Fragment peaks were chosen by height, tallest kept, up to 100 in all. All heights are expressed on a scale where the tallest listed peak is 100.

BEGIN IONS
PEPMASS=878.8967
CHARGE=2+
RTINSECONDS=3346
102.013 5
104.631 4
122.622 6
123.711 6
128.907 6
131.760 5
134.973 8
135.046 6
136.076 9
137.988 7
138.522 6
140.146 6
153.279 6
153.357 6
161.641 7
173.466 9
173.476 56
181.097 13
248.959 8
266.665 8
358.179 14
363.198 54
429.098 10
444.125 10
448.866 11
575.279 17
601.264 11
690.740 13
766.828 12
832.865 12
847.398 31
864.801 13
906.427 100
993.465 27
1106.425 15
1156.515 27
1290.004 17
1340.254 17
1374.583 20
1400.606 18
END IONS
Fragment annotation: 136.076 immonium Y, 181.097 b2-64, 358.179 b3, 363.198 y3, 575.279 y5, 601.264 b5, 906.427 y8, 993.465 y9, 1156.515 y10
Top candidate: M[Oxidation]PLDQYSPSFPDTRS, probability 90%
Chemical formula: C76H113N19O27S
Error: +0.8 ppm
Intensity explained: 43%
Cleavages seen: 6 of 14
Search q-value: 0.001
Source protein: Fibroblast growth factor receptor 1 (FGFR1, P11362)
Residues: 771-785
Measured neutral mass: 1755.779 Da

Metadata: This sample is of Homo sapiens origin. Recorded for this sample: material: B lymphoblastoid cells (EBV-transformed), HLA-DQ8 immunopurified peptides; extract: anti-HLA-DQ immunoaffinity, acid elution. The experiment did not involve protease digestion of the sample. Mass spectrometer: Orbitrap Fusion.